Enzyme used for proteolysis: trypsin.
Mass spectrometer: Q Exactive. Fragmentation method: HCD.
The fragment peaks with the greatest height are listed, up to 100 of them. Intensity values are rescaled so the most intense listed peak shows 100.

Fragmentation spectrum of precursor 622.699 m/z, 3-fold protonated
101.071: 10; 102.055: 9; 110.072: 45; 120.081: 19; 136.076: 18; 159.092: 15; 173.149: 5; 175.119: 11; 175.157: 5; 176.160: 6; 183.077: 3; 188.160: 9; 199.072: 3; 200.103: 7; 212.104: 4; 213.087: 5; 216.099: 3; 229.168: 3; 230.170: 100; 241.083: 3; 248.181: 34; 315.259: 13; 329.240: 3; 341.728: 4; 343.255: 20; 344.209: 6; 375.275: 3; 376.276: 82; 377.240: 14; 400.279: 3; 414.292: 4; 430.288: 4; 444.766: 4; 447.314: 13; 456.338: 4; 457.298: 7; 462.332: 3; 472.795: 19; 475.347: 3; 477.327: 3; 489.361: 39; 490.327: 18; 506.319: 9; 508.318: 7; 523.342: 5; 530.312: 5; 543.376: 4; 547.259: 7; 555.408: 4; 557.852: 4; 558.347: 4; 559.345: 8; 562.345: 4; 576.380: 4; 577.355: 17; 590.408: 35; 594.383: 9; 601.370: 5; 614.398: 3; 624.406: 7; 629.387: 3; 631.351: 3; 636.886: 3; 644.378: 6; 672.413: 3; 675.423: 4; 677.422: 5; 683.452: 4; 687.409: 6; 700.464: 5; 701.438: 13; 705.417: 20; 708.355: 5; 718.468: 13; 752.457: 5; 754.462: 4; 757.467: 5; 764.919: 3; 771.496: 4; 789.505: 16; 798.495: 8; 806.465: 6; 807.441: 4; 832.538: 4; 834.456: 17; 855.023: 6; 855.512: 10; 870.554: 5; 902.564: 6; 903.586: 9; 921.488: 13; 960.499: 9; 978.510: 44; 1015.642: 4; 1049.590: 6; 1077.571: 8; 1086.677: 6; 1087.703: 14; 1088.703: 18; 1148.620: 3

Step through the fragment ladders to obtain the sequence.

The precursor sits at m/z 622.699 with charge 3+, so the neutral mass is 1865.075 Da.

The y-ion series, read from the C-terminus, with a start of 19.018 (water plus a proton):
y1 376.276: +357.258 = K(+229.16)
y2 489.361: +113.085 = L/I
y3 590.408: +101.047 = T
y4 718.468: +128.060 = Q
y5 789.505: +71.037 = A
Subtracting the last y ion from MH+: 1076.58 = residues left unassigned

Starting from a proton (1.007), the b series reads from the N-terminus:
b1 377.240: +376.233 = F with the terminal +229.16
b2 490.327: +113.087 = L/I
b3 577.355: +87.028 = S
b4 705.417: +128.062 = Q
b5 834.456: +129.039 = E
b6 921.488: +87.032 = S
b7 978.510: +57.022 = G
b8 1077.571: +99.061 = V
b9 1148.620: +71.049 = A

Sequence matched: [TMT6plex]-FLSQESGVAQTLK[TMT6plex] (theoretical mass 1865.066 Da). The ladders do not distinguish L from I.

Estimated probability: 99%
Peak assignments:
m/z 376.276: y1
m/z 489.361: y2
m/z 590.408: y3
m/z 718.468: y4
m/z 789.505: y5
m/z 377.240: b1
m/z 490.327: b2
m/z 577.355: b3
m/z 705.417: b4
m/z 834.456: b5
m/z 921.488: b6
m/z 978.510: b7
m/z 1077.571: b8
m/z 1148.620: b9
m/z 700.464: y4-18
m/z 701.438: y4-17
m/z 771.496: y5-18
m/z 559.345: b3-18
m/z 687.409: b4-18
m/z 960.499: b7-18
m/z 462.332: a2
m/z 677.422: a4
m/z 806.465: a5
m/z 1049.590: a8
m/z 101.071: Imm-Q
m/z 102.055: Imm-E
m/z 120.081: Imm-F
m/z 230.170: tag ion